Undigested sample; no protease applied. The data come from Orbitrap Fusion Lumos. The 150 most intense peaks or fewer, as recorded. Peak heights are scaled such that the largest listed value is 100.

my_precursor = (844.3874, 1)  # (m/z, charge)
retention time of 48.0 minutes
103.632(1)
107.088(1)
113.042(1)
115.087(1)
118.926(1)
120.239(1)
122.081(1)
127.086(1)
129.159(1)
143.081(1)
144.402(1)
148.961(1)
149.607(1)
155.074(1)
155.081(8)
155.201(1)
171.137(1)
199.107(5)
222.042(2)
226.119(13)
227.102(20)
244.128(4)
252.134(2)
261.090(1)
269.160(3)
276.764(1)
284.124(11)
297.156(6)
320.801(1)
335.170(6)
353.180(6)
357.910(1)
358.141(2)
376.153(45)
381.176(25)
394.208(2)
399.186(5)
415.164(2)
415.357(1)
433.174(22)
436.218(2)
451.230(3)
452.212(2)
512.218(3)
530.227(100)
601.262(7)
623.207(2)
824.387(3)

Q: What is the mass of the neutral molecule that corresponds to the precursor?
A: It comes to 843.380 Da, via (m/z − 1.00728) × 1.

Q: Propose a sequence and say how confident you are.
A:
1. AATAPGPEM, 99%

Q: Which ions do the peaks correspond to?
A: [(115.087, "a(2)"), (127.086, "int PG-CO"), (143.081, "b(2)"), (155.081, "int PG"), (199.107, "int PE-CO"), (226.119, "int APG"), (227.102, "int PE"), (244.128, "b(3)"), (252.134, "int PGP"), (261.090, "y(2)-H2O"), (284.124, "int GPE"), (297.156, "b(4)-H2O"), (358.141, "y(3)-H2O"), (376.153, "y(3)"), (381.176, "int PGPE"), (394.208, "b(5)-H2O"), (415.164, "y(4)-H2O"), (433.174, "y(4)"), (451.230, "b(6)-H2O"), (512.218, "y(5)-H2O"), (530.227, "y(5)"), (601.262, "y(6)")]

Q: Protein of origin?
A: N-lysine methyltransferase KMT5A (KMT5A, Q9NQR1), residues 64 to 72.

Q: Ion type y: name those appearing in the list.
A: y3, y4, y5 and y6.

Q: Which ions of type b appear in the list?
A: b2 and b3.